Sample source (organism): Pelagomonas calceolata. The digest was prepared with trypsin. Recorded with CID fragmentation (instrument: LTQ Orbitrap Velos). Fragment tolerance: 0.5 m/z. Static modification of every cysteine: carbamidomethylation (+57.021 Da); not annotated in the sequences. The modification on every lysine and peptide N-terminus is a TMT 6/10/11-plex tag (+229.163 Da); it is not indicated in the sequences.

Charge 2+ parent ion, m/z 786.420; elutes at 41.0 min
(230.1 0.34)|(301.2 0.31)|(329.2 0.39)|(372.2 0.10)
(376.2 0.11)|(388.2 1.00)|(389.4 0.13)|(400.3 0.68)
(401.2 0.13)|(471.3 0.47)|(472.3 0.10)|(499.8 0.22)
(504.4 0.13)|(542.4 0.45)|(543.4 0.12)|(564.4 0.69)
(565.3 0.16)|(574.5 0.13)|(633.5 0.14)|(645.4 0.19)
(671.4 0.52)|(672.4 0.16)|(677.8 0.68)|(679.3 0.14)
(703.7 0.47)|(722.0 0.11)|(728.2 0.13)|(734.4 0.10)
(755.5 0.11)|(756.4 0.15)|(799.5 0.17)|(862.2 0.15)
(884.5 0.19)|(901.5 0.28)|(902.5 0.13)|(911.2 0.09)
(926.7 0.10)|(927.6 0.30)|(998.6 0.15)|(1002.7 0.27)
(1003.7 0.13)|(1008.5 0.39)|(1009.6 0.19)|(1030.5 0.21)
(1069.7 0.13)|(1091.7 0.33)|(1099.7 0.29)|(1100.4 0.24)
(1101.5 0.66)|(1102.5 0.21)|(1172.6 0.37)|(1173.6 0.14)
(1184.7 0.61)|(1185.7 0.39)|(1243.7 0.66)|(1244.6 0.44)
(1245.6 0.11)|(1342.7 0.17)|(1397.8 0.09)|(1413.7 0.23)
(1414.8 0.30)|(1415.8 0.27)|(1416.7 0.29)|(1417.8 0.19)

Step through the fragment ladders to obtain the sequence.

Precursor m/z = 786.420, charge = 2+, neutral mass = 1570.825 Da.

y fragments, read from the C-terminus, starting with one water and one proton (19.018):
y? 388.2: +369.2 = an unassigned stretch
y? 645.4: +257.2 = tentatively A + W, or C(+57.02) + P, or E + Q, or R + T, order unknown
y? 901.5: +256.1 = maybe Q + Q
y? 1030.5: +129.0 = E
y? 1101.5: +71.0 = A
y? 1172.6: +71.1 = A
y? 1243.7: +71.1 = A
Last y -> MH+ (whole peptide): 328.1 = V with the terminal +229.16

b-ion ladder, read starting at the N-terminus, from a single proton (1.007):
b1 329.2: +328.2 = V with the terminal +229.16
b2 400.3: +71.1 = A
b3 471.3: +71.0 = A
b4 542.4: +71.1 = A
b5 671.4: +129.0 = E
b6 799.5: +128.1 = Q
b7 927.6: +128.1 = Q
b8 998.6: +71.0 = A
b9 1069.7: +71.1 = A
b10 1184.7: +115.0 = D
b? 1397.8: +213.1 = tentatively G + R, or N + V, order unknown
Going from the last b ion to the whole peptide (MH+ minus water): 156.0 = R

So far the sequence reads VAAAEQQAAD[213.1 Da]R, with masses in place of the unread parts.

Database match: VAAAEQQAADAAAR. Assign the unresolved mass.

213.1 = AAA (calculated 213.111)
The peptide's calculated mass is 1570.827 Da.

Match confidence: 99%
Peak identities: a1 at 301.2, b1 at 329.2, a2 at 372.2, y4 at 388.2, y4 iso1 at 389.4, b2 at 400.3, b2 iso1 at 401.2, b3 at 471.3, b3 iso1 at 472.3, b4 at 542.4, b4 iso1 at 543.4, y7 at 645.4, b5 at 671.4, b5 iso1 at 672.4, y8-NH3 at 756.4, b6 at 799.5, y9-NH3 at 884.5, y9 at 901.5, y9 iso1 at 902.5, b7 at 927.6, b8 at 998.6, y10 at 1030.5, b9 at 1069.7, y11 at 1101.5, y11 iso1 at 1102.5, y12 at 1172.6, y12 iso1 at 1173.6, b10 at 1184.7, b10 iso1 at 1185.7, y13 at 1243.7, y13 iso1 at 1244.6, b13 at 1397.8